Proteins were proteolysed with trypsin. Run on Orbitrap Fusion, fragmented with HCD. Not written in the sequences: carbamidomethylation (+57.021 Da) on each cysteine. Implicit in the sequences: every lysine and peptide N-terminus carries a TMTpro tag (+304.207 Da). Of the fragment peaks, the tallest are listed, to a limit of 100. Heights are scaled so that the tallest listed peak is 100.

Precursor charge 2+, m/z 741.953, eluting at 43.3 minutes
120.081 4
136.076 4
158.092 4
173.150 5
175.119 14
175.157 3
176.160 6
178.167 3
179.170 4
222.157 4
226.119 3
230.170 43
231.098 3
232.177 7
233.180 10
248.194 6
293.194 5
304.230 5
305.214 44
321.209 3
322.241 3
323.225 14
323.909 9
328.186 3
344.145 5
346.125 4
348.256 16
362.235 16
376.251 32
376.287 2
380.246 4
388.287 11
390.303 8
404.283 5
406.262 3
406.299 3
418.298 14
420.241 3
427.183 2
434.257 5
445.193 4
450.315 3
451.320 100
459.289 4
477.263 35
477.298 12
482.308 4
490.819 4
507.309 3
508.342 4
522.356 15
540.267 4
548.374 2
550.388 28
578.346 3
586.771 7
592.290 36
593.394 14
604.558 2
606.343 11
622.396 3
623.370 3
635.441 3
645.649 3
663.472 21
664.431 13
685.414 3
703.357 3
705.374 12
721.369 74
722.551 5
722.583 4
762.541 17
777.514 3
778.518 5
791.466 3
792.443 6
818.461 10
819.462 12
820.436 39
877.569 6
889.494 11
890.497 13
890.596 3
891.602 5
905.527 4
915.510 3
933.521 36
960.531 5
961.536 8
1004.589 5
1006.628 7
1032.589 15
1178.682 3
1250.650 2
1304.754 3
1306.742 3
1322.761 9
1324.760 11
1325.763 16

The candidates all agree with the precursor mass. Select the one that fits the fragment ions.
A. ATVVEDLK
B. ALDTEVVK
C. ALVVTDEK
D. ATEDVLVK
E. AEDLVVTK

D: ATEDVLVK. Number of matched b and y ions: 5 for A, 5 for B, 3 for C, 12 for D and 3 for E.

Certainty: 0.99
Explained peaks: int TE at 231.098; whole tag at 305.214; int DVL at 328.186; int EDV at 344.145; int TED at 346.125; a_1 at 348.256; b_1 at 376.251; int TEDV at 445.193; y_1 at 451.320; b_2-18 at 459.289; b_2 at 477.298; y_2 at 550.388; a_3 at 578.346; b_3 at 606.343; y_3 at 663.472; b_4-18 at 703.357; b_4 at 721.369; y_4 at 762.541; a_5 at 792.443; b_5 at 820.436; y_5 at 877.569; a_6 at 905.527; b_6-18 at 915.510; b_6 at 933.521; a_7 at 1004.589; b_7 at 1032.589